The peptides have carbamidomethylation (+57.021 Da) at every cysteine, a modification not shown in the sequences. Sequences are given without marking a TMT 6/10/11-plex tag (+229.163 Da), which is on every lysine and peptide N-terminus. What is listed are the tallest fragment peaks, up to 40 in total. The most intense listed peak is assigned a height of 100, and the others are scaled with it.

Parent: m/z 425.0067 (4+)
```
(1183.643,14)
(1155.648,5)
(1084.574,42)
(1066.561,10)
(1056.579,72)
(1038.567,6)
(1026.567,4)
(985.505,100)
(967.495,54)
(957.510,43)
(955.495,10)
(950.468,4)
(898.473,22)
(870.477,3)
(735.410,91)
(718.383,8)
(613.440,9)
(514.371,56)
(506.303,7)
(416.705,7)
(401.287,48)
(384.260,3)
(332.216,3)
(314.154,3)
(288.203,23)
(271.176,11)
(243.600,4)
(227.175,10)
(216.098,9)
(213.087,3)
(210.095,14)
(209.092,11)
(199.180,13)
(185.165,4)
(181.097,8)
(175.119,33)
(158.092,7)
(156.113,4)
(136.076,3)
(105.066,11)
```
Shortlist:
* RHPDYSVVLLLR (prob. 0.99)
Mods: only the fixed ones
Calculated mass: 1695.9987 Da
Error: -0.6 ppm
Matched intensity: 87%
Backbone bonds with an ion: 8 of 11
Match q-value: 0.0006
Organism: Homo sapiens
Neutral mass: 1695.998 Da
Matched peaks: 136.076 Y immonium, 158.092 y1-NH3, 175.119 y1, 199.180 internal LL-CO, 213.087 internal PD, 227.175 internal LL, 271.176 y2-NH3, 288.203 y2, 384.260 y3-NH3, 401.287 y3, 506.303 b2-NH3, 514.371 y4, 613.440 y5, 718.383 b4-NH3, 735.410 b4, 870.477 a5, 898.473 b5, 957.510 a6, 967.495 b6-H2O, 985.505 b6, 1056.579 a7, 1066.561 b7-H2O, 1084.574 b7, 1155.648 a8, 1183.643 b8

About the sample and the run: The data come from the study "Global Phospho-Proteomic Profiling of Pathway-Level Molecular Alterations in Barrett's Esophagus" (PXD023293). Sample from Homo sapiens. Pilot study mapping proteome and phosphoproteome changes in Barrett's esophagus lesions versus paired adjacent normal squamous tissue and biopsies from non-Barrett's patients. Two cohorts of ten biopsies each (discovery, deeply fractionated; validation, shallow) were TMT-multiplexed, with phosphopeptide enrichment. The protease used was trypsin. Spectrometer: Q Exactive HF-X. The software merged each recognised isotope cluster into one peak at charge 1.